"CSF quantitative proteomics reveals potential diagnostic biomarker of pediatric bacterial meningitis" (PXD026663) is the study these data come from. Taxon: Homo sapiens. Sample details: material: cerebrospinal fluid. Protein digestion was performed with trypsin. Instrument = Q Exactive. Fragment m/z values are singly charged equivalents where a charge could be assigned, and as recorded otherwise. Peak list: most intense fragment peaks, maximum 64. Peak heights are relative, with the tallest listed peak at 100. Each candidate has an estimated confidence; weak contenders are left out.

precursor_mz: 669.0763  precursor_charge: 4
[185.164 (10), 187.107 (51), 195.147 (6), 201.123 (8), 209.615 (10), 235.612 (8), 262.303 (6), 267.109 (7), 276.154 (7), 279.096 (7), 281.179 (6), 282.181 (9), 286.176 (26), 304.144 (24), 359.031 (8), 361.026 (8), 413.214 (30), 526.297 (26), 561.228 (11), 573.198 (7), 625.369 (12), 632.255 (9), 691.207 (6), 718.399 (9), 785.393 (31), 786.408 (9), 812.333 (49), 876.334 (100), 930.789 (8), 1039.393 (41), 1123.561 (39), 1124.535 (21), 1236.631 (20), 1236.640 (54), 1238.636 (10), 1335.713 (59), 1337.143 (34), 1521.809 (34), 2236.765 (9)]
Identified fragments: 276.154 = y(2) | 413.214 = y(3) | 526.297 = y(4) | 625.369 = y(5) | 785.393 = y(6) | 1123.561 = y(9) | 1236.640 = y(10) | 1335.713 = y(11) | 1521.809 = y(13) | 304.144 = b(2) | 561.228 = b(4) | 632.255 = b(5) | 876.334 = b(7) | 1039.393 = b(8) | 812.333 = b(7)-64 | 1337.143 = p^2 | 187.107 = int SV | 201.123 = int LS | 267.109 = int HE | 279.096 = int DY | 286.176 = int SVV | 573.198 = int PC(cam)AED
ID: RM(ox)PC(cam)AEDYLSVVLN(-nh3)QLC(cam)VLHEK
Certainty: 0.55
Next best: RM(ox)PC(cam)AEDYLSVVLNQ(-nh3)LC(cam)VLHEK (prob. 0.15)
The peaks do not settle the modification site.